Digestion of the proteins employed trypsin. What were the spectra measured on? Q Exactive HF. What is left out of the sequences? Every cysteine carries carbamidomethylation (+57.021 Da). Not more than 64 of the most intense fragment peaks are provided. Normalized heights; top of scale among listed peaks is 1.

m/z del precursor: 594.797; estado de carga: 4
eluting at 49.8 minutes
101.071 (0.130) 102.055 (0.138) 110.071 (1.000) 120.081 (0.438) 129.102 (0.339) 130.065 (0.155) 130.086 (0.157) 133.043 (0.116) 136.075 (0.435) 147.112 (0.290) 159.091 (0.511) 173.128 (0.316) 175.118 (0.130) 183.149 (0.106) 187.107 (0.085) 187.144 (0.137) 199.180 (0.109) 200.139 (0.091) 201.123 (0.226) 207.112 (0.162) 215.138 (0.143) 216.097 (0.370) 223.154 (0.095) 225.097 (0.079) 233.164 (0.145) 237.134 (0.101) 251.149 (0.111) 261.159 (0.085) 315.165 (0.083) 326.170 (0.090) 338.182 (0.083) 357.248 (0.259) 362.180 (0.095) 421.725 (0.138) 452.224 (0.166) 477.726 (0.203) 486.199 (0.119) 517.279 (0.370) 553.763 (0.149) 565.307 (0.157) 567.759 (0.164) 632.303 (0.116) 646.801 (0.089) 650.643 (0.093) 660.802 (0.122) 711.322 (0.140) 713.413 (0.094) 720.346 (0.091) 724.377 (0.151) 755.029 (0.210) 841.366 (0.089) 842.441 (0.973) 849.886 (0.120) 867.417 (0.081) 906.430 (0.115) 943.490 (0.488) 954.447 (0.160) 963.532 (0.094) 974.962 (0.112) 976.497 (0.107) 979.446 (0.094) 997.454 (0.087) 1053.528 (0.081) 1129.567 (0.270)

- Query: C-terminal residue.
  Lysine, written K.

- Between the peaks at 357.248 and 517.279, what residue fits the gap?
  The gap is 160.031, which matches cysteine (C) with carbamidomethylation, residue mass 160.031.

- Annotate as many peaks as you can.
  147.112	y1 +K
357.248	y3 +PL
517.279	y4 +C
632.303	y5 +D
842.441	y7 +PL
421.725	y7^2
943.490	y8 +T
1129.567	y9 +W
849.886	y14^2
906.430	y15^2 +I
974.962	y16^2 +H
755.029	y19^3 +SQV
201.123	b2 +LS
565.307	b5 +QVH
129.102	y1-18
130.086	y1-17
173.128	a2
216.097	internal-SQ
223.154	internal-HI-28
225.097	internal-SH
237.134	internal-VH
251.149	internal-HI
315.165	internal-SQV
326.170	internal-PLD
452.224	internal-SQVH
486.199	internal-PLDC
101.071	Imm-Q
102.055	Imm-E
110.071	Imm-H
133.043	Imm-C(cam)
159.091	Imm-W

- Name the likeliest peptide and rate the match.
  LSQVHIEESSHWTPLDCPLK - very high

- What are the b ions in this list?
  b2 and b5.

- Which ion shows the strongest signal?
  The ion Imm-H gives the peak at m/z 110.071; it corresponds to the immonium ion of histidine.

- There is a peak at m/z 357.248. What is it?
  mz=357.248; ion=y3; description=the last 3 residues (PLK), charge 1+